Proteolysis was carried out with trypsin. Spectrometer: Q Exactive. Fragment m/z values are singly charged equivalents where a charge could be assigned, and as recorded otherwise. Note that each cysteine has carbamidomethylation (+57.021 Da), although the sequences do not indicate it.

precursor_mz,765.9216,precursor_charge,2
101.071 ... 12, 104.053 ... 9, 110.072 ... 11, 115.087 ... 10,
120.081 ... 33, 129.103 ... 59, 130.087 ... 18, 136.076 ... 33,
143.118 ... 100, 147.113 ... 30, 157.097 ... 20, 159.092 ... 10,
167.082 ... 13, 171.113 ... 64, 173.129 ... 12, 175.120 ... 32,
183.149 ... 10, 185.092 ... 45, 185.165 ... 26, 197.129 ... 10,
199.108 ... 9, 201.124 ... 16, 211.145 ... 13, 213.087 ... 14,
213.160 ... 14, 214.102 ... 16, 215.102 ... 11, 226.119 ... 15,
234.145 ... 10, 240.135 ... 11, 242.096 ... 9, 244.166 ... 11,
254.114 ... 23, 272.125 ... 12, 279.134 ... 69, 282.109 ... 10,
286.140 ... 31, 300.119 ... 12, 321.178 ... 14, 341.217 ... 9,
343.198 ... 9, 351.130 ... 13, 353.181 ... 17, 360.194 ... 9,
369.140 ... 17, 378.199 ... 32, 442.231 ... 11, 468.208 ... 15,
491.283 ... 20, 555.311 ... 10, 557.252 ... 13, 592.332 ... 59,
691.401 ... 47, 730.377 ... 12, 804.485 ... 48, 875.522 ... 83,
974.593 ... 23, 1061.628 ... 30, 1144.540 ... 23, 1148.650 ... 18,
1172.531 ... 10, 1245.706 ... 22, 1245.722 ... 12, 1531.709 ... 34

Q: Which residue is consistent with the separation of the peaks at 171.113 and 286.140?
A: The spacing comes out at 115.027. That corresponds to aspartate (D), residue mass 115.027.

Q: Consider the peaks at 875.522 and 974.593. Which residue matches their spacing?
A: Taking the difference yields 99.071, in agreement with valine (V), residue mass 99.068.

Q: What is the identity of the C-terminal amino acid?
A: Residue: lysine (K).

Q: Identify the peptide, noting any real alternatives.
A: AVDPSSVALVTLGSSK - very strong, 99%

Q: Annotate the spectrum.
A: 147.113 = y1 | 234.145 = y2 | 321.178 = y3 | 378.199 = y4 | 491.283 = y5 | 592.332 = y6 | 691.401 = y7 | 804.485 = y8 | 875.522 = y9 | 974.593 = y10 | 1061.628 = y11 | 1148.650 = y12 | 1245.706 = y13 | 171.113 = b2 | 286.140 = b3 | 557.252 = b6 | 129.103 = y1-H2O | 130.087 = y1-NH3 | 143.118 = a2 | 157.097 = int. PS-CO | 167.082 = int. PS-H2O | 173.129 = int. VT-CO | 185.092 = int. PS | 185.165 = int. LV-CO | 201.124 = int. VT | 213.087 = int. DP | 213.160 = int. LV | 215.102 = int. VD | 254.114 = int. PSS-H2O | 272.125 = int. PSS | 282.109 = int. DPS-H2O | 300.119 = int. DPS | 442.231 = int. PSSVA | 555.311 = int. PSSVAL

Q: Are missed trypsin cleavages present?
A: No.